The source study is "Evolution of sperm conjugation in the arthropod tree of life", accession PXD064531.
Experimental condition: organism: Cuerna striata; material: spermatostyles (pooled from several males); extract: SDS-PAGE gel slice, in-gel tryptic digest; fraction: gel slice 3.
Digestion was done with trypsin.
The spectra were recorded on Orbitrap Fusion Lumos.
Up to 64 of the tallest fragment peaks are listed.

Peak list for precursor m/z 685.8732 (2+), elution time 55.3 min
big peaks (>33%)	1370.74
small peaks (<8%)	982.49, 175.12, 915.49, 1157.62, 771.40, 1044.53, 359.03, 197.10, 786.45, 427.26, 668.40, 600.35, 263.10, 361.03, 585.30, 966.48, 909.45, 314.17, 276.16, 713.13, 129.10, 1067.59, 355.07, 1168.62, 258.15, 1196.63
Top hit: GRLEEVSPNLTR - 99%
Calculated monoisotopic mass: 1369.7314 Da | Precursor error: +0.3 ppm | Matched intensity: 86% | Cleavages seen: 7 of 11 | From protein: Molybdopterin oxidoreductase domain-containing protein (g.22928, A0A1B6G8P4) | Location: 260-271 | Neutral mass: 1369.732 Da | Order not fixed by the main ion series: G1-R2, V6-S7, P8-N9, L10-T11
Annotated peaks:
| m/z | ion |
|---|---|
| 1370.74 | precursor+ |
| 982.49 | b9+ |
| 175.12 | y1+ |
| 915.49 | y8+ |
| 1157.62 | y10+ |
| 771.40 | b7+ |
| 1044.53 | y9+ |
| 197.10 | b2-NH3+ |
| 786.45 | y7+ |
| 600.35 | y5+ |
| 585.30 | b5+ |
| 1196.63 | b11+ |